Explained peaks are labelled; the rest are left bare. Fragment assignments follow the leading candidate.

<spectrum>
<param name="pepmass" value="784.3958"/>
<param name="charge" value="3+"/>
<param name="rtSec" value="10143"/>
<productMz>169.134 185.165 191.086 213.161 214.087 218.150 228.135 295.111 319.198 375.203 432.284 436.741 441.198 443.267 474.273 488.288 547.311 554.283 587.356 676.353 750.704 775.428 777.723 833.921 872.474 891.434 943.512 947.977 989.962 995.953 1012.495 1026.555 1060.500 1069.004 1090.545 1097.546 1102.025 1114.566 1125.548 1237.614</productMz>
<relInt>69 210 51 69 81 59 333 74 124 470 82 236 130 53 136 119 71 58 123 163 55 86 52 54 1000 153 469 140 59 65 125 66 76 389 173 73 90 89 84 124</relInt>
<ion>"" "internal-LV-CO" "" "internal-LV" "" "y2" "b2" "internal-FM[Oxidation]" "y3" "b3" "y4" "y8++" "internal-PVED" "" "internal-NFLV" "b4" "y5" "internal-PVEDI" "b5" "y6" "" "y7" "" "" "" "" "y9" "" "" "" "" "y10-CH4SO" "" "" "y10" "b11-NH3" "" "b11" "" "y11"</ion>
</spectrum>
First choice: INFLVNNGGGQFM[Oxidation]APVEDITAK
How sure: 0.99
PTMs: oxidation on M13 | Precursor error: +1.2 ppm | Share of listed intensity explained: 58% | Cleavages seen: 14 of 21 | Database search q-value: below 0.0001 | From protein: Peroxisomal trans-2-enoyl-CoA reductase (Pecr, Q99MZ7)

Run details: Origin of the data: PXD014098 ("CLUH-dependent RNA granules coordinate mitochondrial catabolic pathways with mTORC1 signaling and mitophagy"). Taxon: Mus musculus. Experimental condition: material: primary hepatocytes; genotype: liver-specific Cluh knockout. The proteins were cleaved with trypsin. Mass spectrometer Q Exactive, fragmentation HCD.